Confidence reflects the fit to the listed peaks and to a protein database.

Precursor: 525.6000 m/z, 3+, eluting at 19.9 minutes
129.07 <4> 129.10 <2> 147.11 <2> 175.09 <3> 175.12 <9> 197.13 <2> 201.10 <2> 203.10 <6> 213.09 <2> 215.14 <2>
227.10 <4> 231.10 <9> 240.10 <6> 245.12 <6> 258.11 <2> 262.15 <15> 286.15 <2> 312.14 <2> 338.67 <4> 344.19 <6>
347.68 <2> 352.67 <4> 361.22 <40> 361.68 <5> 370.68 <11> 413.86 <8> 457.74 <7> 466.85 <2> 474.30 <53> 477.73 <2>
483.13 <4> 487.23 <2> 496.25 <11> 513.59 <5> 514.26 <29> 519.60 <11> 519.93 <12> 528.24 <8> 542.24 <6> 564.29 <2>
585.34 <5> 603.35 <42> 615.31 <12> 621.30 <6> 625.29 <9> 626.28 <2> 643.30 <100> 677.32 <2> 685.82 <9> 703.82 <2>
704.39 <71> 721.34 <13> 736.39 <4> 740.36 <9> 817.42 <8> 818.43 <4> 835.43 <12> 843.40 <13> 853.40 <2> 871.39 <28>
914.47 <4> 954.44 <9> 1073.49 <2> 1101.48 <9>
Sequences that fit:
1. ERLDQ(deam)PMTEIVSR [confident, 99%]
Modifications: deamidation on Q5; Formula: C65H111N19O24S; Calculated mass: 1573.7770 Da; Order taken from the database: E1-R2, L3-D4
Ions assigned:
129.07 <4> [unknown] 129.10 <2> [unknown] 147.11 <2> [unknown] 175.09 <3> [unknown] 175.12 <9> [y1] 197.13 <2> [unknown] 201.10 <2> [unknown] 203.10 <6> [TE-CO internal] 213.09 <2> [TE-H2O internal] 215.14 <2> [unknown]
227.10 <4> [Q(deam)P internal] 231.10 <9> [TE internal] 240.10 <6> [unknown] 245.12 <6> [y2-NH3] 258.11 <2> [unknown] 262.15 <15> [y2] 286.15 <2> [b2] 312.14 <2> [unknown] 338.67 <4> [unknown] 344.19 <6> [unknown]
347.68 <2> [unknown] 352.67 <4> [unknown] 361.22 <40> [y3] 361.68 <5> [b6-H2O 2+] 370.68 <11> [b6 2+] 413.86 <8> [unknown] 457.74 <7> [y8-H2O 2+] 466.85 <2> [unknown] 474.30 <53> [y4] 477.73 <2> [unknown]
483.13 <4> [unknown] 487.23 <2> [unknown] 496.25 <11> [b4-H2O] 513.59 <5> [unknown] 514.26 <29> [b4] 519.60 <11> [precursor-H2O 3+] 519.93 <12> [precursor-H2O 3+ isotope] 528.24 <8> [unknown] 542.24 <6> [b9-H2O 2+] 564.29 <2> [unknown]
585.34 <5> [y5-H2O] 603.35 <42> [y5] 615.31 <12> [a5] 621.30 <6> [unknown] 625.29 <9> [b5-H2O] 626.28 <2> [unknown] 643.30 <100> [b5] 677.32 <2> [unknown] 685.82 <9> [unknown] 703.82 <2> [unknown]
704.39 <71> [y6] 721.34 <13> [unknown] 736.39 <4> [unknown] 740.36 <9> [b6] 817.42 <8> [y7-H2O] 818.43 <4> [unknown] 835.43 <12> [y7] 843.40 <13> [a7] 853.40 <2> [unknown] 871.39 <28> [b7]
914.47 <4> [y8-H2O] 954.44 <9> [b8-H2O] 1073.49 <2> [a9] 1101.48 <9> [b9]

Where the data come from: The sample originates from Homo sapiens. The sample: run type: fraction series; strain: HEK293; material: cells; fraction: 08. The digestion used trypsin. For these spectra the fragmentation method was HCD.